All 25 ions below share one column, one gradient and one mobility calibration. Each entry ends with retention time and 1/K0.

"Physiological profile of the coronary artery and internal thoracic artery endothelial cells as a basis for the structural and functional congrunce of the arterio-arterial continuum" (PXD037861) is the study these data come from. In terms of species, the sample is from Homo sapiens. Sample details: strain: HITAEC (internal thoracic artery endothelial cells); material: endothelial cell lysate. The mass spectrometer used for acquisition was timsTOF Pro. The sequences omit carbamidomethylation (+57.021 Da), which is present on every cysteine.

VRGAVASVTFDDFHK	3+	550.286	18.4	0.884
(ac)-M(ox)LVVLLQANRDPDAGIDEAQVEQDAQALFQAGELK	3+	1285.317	46.3	1.230
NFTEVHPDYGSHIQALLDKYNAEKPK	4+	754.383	27.7	0.985
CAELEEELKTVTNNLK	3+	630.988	30.6	0.920
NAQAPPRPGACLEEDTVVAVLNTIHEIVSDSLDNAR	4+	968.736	47.3	1.115
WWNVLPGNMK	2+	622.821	30.9	0.927
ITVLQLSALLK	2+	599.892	39.5	0.923
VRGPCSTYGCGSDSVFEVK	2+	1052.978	19.0	1.176
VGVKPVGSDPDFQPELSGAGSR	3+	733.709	20.7	0.913
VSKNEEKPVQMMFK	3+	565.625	14.7	0.859
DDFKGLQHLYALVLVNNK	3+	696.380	36.6	0.958
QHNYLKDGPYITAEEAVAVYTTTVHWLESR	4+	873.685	46.6	1.050
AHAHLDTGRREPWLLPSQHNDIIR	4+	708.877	19.0	0.970
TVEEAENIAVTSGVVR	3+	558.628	22.3	0.870
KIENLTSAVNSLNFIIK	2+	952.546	35.1	1.159
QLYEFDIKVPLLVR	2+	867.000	37.1	1.137
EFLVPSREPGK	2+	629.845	15.2	0.967
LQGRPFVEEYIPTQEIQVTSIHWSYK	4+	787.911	34.4	1.007
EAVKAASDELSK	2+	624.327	8.5	0.937
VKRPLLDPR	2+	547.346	9.3	0.915
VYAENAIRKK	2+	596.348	9.3	0.950
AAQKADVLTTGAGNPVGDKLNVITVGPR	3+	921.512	25.4	1.124
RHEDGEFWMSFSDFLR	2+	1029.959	38.3	1.167
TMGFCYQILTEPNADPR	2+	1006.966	30.7	1.172
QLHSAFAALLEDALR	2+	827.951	39.2	1.102